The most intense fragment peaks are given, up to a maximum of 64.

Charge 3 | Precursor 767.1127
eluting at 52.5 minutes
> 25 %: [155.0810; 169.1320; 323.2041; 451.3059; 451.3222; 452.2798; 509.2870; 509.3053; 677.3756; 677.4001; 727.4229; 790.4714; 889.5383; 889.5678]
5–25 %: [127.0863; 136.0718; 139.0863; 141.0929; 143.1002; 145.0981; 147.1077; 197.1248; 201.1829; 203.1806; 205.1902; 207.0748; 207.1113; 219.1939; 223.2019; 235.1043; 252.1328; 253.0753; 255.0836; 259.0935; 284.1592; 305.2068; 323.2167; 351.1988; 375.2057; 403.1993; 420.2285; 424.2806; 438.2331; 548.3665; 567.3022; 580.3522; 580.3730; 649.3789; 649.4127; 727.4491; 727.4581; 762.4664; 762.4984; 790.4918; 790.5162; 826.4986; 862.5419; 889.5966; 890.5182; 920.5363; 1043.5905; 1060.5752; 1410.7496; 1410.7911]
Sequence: (itraq8)-FGPALVPGPVSFVFEK(itraq8)
How sure: 99%
PTMs: an iTRAQ 8-plex tag on the N-terminus and an iTRAQ 8-plex tag on K16
Formula: C98[13C]14H171N23[15N]2O26
Calculated mass: 2298.3237 Da
Intensity explained: 41%
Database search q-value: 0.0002
Protein: Plasma membrane-associated cation-binding protein (Ahy_B04g070361, A0A444ZGE9)
Protein positions: 110-125
Protein's organism: Arachis hypogaea
Neutral mass: 2298.316 Da
Fragment assignments: 252.1328 -> int. PGP; 284.1592 -> int. PVS; 424.2806 -> a1; 438.2331 -> int. PGPVS; 451.3222 -> y1; 452.2798 -> b1; 509.3053 -> b2; 580.3522 -> y2; 677.4001 -> b4; 727.4229 -> y3; 790.4714 -> b5; 826.4986 -> y4; 889.5383 -> b6; 1043.5905 -> y6-17; 1410.7911 -> y10

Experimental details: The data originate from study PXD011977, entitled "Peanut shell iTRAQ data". This one is from Arachis hypogaea. Enzyme: trypsin. The instrument was TripleTOF 5600.